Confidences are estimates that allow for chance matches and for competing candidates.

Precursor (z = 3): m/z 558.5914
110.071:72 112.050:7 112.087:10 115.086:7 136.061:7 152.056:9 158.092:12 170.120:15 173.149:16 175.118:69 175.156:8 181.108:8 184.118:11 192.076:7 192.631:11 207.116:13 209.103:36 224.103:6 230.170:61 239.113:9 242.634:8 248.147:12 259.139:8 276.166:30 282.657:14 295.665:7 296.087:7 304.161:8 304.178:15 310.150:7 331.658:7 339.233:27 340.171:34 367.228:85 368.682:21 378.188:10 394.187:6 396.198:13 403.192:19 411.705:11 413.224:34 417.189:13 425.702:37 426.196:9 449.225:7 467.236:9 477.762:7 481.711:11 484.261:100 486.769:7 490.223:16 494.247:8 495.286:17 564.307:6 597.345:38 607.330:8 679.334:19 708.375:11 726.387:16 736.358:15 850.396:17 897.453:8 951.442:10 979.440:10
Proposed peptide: (+229.16)-HQS(+79.97)DGNEIAHTR
Confidence: almost certain
Calculated mass: 1672.7522 Da; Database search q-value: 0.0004; Protein match: Signal-induced proliferation-associated 1-like protein 1 (SIPA1L1, O43166); Residues: 1506-1517; Residues the ladder does not order: S3-D4, G5-N6
Assigned peaks: y(1) 175.118; y(2) 276.166; y(3) 413.224; y(3)^2 207.116; y(4) 484.261; y(4)^2 242.634; y(5) 597.345; y(6) 726.387; y(8) 897.453; y(8)^2 449.225; b(1) 367.228; b(1)^2 184.118; b(2) 495.286; b(2)^2 248.147; y(1)-17 158.092; y(2)-17 259.139; y(3)-17 396.198; y(4)-17 467.236; y(6)-18 708.375; b(3)-98 564.307; b(3)-98^2 282.657; b(4)-98 679.334; b(4)-98^2 340.171; b(5)-98 736.358; b(5)-98^2 368.682; b(6)-98 850.396; b(6)-98^2 425.702; b(7)-98 979.440; b(7)-98^2 490.223; a(1) 339.233; internal AH-28 181.108; internal AH 209.103; internal HT 239.113; internal AHT 310.150; imm(H) 110.071; imm(R-17) 112.087; tag ion 230.170

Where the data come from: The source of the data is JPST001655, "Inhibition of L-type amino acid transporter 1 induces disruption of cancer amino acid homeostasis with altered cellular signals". The origin of the sample is Homo sapiens. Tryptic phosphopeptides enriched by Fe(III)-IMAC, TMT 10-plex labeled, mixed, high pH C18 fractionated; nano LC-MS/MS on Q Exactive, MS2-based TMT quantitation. Recorded for this sample: material: biliary tract cancer cells; strain: KKU-100; time: 15 min; extract: Fe(III)-IMAC phosphopeptide enrichment. Enzyme: trypsin. Data acquired on Q Exactive.